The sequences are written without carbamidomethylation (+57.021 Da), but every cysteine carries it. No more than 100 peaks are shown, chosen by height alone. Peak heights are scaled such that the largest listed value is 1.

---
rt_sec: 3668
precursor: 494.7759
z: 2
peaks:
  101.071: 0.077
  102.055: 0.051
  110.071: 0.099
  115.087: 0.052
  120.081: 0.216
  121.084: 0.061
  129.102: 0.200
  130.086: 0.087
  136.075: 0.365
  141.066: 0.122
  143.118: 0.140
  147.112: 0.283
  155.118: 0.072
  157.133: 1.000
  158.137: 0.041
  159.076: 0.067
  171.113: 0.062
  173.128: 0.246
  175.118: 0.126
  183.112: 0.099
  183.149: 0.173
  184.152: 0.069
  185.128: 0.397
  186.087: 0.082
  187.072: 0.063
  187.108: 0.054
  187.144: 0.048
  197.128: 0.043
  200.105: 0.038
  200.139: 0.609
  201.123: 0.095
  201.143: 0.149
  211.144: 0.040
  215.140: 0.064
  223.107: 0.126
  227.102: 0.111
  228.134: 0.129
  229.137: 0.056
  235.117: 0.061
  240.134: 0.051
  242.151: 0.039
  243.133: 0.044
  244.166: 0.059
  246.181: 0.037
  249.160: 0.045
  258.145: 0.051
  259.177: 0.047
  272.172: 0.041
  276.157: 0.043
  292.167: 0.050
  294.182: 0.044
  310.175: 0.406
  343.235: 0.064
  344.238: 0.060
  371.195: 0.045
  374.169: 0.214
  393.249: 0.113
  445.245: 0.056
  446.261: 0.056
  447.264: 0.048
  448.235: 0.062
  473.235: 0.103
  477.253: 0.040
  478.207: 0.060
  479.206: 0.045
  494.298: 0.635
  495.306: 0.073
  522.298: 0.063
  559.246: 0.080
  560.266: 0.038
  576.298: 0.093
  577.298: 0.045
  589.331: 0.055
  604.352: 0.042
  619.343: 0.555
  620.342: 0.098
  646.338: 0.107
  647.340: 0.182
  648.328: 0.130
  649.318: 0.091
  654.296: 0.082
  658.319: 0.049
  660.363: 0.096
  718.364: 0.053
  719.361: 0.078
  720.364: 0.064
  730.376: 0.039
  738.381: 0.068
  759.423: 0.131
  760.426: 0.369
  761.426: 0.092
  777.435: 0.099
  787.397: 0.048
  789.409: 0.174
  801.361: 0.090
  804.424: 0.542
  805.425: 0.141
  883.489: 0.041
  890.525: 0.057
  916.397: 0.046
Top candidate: AIGQPEFVK
Probability: 99%
Modifications: none
Monoisotopic mass: 987.5389 Da
Mass error: -1.7 ppm
Bond coverage: 6 of 8
Cleavage: one end was not made by the enzyme
Order not fixed by the main ion series: A1-I2, P5-E6
Ions assigned:
mz,ion
147.112,y1 +K
246.181,y2 +V
393.249,y3 +F
619.343,y5 +PE
310.175,y5++
804.424,y7 +GQ
185.128,b2 +AI
242.151,b3 +G
129.102,y1-H2O
130.086,y1-NH3
730.376,y6-NH3
787.397,y7-NH3
157.133,a2
374.169,int PEF
101.071,imm Q
102.055,imm E
120.081,imm F
121.084,imm F isotope
158.137,a2 isotope
620.342,y5 isotope
805.425,y7 isotope

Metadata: Protein cleavage by trypsin. The experiment used HCD for fragmentation.